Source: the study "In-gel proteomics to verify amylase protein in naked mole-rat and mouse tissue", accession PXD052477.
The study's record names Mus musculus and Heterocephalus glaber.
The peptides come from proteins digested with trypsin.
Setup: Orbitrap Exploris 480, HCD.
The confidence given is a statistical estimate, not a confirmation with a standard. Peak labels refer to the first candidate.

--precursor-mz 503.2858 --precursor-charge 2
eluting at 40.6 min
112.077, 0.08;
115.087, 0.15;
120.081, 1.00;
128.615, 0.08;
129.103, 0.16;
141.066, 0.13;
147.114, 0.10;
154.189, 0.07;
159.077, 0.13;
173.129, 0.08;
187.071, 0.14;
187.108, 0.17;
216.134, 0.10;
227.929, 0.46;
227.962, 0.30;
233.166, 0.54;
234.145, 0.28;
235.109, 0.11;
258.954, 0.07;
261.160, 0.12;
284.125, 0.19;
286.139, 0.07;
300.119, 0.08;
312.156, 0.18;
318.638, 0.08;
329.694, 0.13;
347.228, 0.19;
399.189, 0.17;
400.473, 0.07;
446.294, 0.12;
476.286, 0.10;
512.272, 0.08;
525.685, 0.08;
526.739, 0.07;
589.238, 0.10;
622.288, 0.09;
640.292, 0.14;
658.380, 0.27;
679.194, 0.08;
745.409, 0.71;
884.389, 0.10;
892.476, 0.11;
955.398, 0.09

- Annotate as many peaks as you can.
  imm. F = 120.081; y1-H2O = 129.103; y1 = 147.114; y2-H2O = 216.134; a2 = 233.166; y2 = 234.145; FS internal = 235.109; b2 = 261.160; SPD internal = 300.119; PDV internal = 312.156; y6++ = 329.694; y3 = 347.228; SPDV internal = 399.189; y4 = 446.294; PDVLS internal = 512.272; y6 = 658.380; y7 = 745.409; y8 = 892.476

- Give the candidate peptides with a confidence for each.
  LFSPDVLSK - near certain, 99%

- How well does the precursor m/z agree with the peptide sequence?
  Referenced to the computed m/z of 503.2844, the error is +2.8 ppm.